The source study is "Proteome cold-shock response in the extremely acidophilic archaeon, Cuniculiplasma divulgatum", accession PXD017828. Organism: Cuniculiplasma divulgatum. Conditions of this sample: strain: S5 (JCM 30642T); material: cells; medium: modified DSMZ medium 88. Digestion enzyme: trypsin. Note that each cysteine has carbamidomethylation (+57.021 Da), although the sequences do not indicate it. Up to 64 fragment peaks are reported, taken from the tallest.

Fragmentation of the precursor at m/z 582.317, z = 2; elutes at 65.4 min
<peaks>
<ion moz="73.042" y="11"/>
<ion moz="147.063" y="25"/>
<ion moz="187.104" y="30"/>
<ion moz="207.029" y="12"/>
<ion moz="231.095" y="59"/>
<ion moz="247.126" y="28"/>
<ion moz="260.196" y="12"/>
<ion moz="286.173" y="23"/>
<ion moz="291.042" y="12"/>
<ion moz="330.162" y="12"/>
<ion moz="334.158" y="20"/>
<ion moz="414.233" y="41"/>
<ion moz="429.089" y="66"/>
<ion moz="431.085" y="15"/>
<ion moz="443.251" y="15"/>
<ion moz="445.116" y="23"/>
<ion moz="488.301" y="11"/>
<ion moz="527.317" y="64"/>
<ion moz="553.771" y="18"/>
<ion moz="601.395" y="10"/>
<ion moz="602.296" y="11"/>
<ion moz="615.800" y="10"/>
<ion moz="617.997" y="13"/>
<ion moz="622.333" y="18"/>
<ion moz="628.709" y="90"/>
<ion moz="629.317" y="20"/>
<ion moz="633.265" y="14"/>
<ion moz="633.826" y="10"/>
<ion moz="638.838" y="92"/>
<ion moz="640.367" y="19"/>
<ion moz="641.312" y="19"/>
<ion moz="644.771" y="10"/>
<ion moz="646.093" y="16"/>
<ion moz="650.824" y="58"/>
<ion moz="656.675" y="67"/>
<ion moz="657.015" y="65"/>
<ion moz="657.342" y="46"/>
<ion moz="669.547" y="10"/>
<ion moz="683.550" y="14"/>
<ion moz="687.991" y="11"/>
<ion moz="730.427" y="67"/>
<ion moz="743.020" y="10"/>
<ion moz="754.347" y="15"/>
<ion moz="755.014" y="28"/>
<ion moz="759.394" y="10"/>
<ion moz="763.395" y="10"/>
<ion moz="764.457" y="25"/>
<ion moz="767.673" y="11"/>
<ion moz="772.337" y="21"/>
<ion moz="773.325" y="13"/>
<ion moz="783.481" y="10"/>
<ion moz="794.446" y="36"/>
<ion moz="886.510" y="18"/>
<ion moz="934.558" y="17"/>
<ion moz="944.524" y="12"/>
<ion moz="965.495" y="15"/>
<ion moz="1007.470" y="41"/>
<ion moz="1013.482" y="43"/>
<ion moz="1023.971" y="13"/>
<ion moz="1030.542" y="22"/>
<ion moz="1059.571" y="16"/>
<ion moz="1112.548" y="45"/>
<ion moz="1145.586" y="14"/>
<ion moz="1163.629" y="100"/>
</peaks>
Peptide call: NDGLYLLDLK
P(correct): 90%
Molecular formula: C53H86N12O17
Theoretical neutral mass: 1162.6234 Da
Protein match: Small ribosomal subunit protein uS2 (rps2, A0A1N5TBS9)
Species: Cuniculiplasma divulgatum
Peak annotations:
260.196: y2
488.301: y4
601.395: y5
764.457: y6
934.558: y8
1163.629: parent